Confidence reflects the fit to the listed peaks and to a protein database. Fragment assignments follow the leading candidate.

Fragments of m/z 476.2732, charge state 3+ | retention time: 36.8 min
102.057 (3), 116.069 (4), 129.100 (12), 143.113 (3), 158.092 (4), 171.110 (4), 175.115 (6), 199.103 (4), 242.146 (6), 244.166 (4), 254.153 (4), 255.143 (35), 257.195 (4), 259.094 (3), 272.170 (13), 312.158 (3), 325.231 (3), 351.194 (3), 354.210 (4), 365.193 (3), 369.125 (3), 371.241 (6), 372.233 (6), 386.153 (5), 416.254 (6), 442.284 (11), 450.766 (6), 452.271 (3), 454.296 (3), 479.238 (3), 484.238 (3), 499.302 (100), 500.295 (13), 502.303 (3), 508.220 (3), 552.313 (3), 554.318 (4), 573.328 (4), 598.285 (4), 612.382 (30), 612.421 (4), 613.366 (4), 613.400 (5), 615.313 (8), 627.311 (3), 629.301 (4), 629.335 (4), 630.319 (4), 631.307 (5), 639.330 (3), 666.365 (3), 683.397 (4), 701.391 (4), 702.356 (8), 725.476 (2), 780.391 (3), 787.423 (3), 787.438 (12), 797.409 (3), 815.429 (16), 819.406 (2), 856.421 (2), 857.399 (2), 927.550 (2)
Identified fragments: 499.302 y5 | 255.143 y2-NH3 | 612.382 y6 | 815.429 b8 | 272.170 y2 | 787.438 a8 | 442.284 y4 | 615.313 b6 | 371.241 y3 | 598.285 b6-NH3 | 158.092 y1-NH3 | 354.210 y3-NH3 | 797.409 b8-H2O | 725.476 y7
Ranking:
1. GGEKKDSIIGAVPR (high, 99%)
Formula: C61H107N19O20
Calculated monoisotopic mass: 1425.7940 Da
Precursor error: +2.7 ppm
Intensity explained: 55%
Bonds covered: 7 of 13
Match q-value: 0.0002
Order not fixed by the main ion series: G1-D6, P13-R14

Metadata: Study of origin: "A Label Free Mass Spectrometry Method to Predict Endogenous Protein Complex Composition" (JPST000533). The material is from Arabidopsis thaliana. Protein correlation profiling of native soluble leaf extracts from Arabidopsis to predict the composition of endogenous protein complexes. RuBisCO-depleted cytosol-enriched extracts from two biological replicates were separated by size exclusion and ion exchange chromatography, and each fraction was analysed by label-free LC-MS/MS; elution profiles were clustered to predict complexes. The peptides come from proteins digested with trypsin.